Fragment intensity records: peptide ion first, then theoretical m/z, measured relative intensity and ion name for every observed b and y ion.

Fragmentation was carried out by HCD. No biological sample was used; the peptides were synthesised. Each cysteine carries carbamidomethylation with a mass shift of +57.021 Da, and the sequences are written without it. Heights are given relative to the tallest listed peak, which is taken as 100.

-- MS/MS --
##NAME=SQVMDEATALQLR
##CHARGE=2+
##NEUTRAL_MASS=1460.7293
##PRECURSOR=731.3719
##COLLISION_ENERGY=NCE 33
# Mass Relative annotation
175.119 11 y1
216.098 100 b2
288.203 7 y2
315.166 32 b3
416.262 8 y3
446.207 1 b4
529.346 10 y4
561.234 1 b5
600.383 14 y5
690.276 1 b6
701.430 25 y6
772.468 30 y7
901.510 30 y8
1016.537 58 y9
1147.578 83 y10
1246.646 49 y11

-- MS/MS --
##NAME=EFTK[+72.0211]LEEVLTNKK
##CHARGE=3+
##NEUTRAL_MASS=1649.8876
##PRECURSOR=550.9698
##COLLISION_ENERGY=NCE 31
# Mass Relative annotation
147.113 63 y1
245.653 12 y4^2
275.208 35 y2
277.118 7 b2
378.166 2 b3
389.251 37 y3
410.708 2 b6^2
416.250 17 y7^2
480.772 23 y8^2
490.298 100 y4
537.314 66 y9^2
578.282 6 b4
603.382 98 y5
637.372 34 y10^2
687.896 53 y11^2
691.366 6 b5
702.451 32 y6
761.430 9 y12^2
820.409 5 b6
831.493 38 y7
949.451 1 b7
960.536 51 y8
1073.620 28 y9

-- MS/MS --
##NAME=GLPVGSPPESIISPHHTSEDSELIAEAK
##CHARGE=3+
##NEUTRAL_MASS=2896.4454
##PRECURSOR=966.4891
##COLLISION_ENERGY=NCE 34
# Mass Relative annotation
147.113 100 y1
218.150 71 y2
268.166 62 b3
418.230 48 y4
1032.516 62 y19^2
1191.574 54 y11
1194.090 97 y22^2
1292.622 56 y12

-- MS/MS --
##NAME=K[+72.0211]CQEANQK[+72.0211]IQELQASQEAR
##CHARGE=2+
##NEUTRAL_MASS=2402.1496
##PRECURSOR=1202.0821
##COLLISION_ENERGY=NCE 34
# Mass Relative annotation
175.119 36 y1
246.156 37 y2
590.289 42 y5
661.326 52 y6
789.385 34 y7
902.469 54 y8
1031.512 23 y9
1159.570 100 y10
1272.654 51 y11

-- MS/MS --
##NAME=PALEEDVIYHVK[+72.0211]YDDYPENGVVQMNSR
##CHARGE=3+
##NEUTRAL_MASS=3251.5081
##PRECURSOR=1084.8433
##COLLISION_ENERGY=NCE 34
# Mass Relative annotation
169.097 100 b2
175.119 72 y1
282.181 54 b3
635.293 35 y5
734.361 66 y6
1230.590 63 y11

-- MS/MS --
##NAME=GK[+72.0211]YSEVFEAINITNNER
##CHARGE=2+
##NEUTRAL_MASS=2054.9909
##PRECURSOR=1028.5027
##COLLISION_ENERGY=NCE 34
# Mass Relative annotation
175.119 71 y1
258.145 66 b2
421.208 22 b3
532.247 13 y4
633.295 48 y5
746.379 20 y6
860.422 59 y7
973.506 50 y8
1044.543 61 y9
1173.586 49 y10
1320.654 100 y11
1419.723 54 y12
1548.765 21 y13
1635.797 28 y14

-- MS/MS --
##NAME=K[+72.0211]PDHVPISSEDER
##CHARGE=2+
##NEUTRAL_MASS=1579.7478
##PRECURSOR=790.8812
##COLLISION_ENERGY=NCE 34
# Mass Relative annotation
175.119 13 y1
298.176 3 b2
304.162 25 y2
413.203 7 b3
418.193 1 y7^2
419.188 2 y3
516.254 1 y9^2
550.262 19 b4
584.783 1 y10^2
635.263 2 y5
642.297 1 y11^2
649.330 18 b5
690.823 3 y12^2
722.295 4 y6
835.379 2 y7
859.467 1 b7
932.432 100 y8
1031.500 18 y9
1168.559 7 y10
1277.601 4 b11
1283.586 4 y11
1380.639 2 y12

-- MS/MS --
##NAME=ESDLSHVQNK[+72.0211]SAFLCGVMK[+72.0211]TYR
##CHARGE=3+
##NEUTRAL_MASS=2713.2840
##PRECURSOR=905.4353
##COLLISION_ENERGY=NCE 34
# Mass Relative annotation
175.119 100 y1
338.182 24 y2
439.230 26 y3
605.789 14 b10^2
639.346 36 y4
768.352 41 b7
770.387 60 y5
869.455 15 y6
896.411 18 b8
926.476 94 y7
1086.507 17 y8
1368.639 25 b12
1515.707 33 b13

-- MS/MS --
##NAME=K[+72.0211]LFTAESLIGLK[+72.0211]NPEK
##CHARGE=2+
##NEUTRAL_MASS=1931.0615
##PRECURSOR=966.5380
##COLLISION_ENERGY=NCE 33
# Mass Relative annotation
147.113 15 y1
276.155 10 y2
314.207 55 b2
373.208 100 y3
461.276 47 b3
487.251 41 y4
562.324 5 b4
633.361 4 b5
687.367 33 y5
762.403 5 b6
800.451 13 y6
849.435 2 b7
857.473 75 y7
962.519 2 b8
970.557 37 y8
1083.641 12 y9
1132.625 2 b10
1170.673 32 y10
1299.715 24 y11
1370.753 21 y12
1471.800 21 y13
1618.869 22 y14
1731.953 2 y15

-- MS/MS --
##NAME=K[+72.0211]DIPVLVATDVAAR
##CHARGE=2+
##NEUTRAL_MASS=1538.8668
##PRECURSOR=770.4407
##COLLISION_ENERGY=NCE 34
# Mass Relative annotation
175.119 18 y1
316.150 56 b2
416.262 12 y4
429.234 33 b3
556.327 4 y11^2
612.869 1 y12^2
625.356 5 b5
632.336 7 y6
703.373 26 y7
802.442 23 y8
915.526 27 y9
1014.594 9 y10
1111.647 100 y11
1224.731 7 y12
1339.758 4 y13

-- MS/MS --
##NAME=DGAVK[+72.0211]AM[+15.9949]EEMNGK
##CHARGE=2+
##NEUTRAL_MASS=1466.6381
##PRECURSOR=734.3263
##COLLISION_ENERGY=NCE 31
# Mass Relative annotation
147.113 44 y1
173.056 28 b2
204.134 7 y2
244.093 100 b3
318.177 11 y3
343.161 14 b4
449.218 12 y4
510.221 1 b9^2
543.277 6 b5
563.249 5 y9^2
578.260 4 y5
612.784 3 y10^2
614.314 2 b6
707.303 31 y6
761.350 2 b7
854.338 21 y7
925.375 25 y8
1019.435 5 b9
1125.491 29 y9
1224.560 3 y10

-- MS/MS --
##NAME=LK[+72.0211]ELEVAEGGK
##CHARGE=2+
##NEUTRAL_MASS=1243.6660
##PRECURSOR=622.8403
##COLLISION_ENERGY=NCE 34
# Mass Relative annotation
147.113 14 y1
204.134 6 y2
261.156 32 y3
314.207 43 b2
343.192 4 b5^2
390.198 19 y4
443.250 27 b3
461.235 34 y5
556.334 2 b4
560.304 24 y6
566.298 8 y10^2
685.377 1 b5
689.346 27 y7
802.430 48 y8
931.473 100 y9
1131.589 14 y10

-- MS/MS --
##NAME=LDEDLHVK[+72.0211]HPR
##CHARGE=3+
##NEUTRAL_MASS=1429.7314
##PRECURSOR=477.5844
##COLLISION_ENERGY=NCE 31
# Mass Relative annotation
175.119 100 y1
229.118 58 b2
272.172 41 y2
354.711 1 y5^2
409.231 14 y3
423.241 33 y6^2
473.188 2 b4
479.783 21 y7^2
537.296 15 y8^2
601.817 15 y9^2
609.347 19 y4
628.817 1 b10^2
659.331 66 y10^2
708.415 24 y5
723.331 2 b6
845.474 8 y6
958.558 1 y7
1073.585 1 y8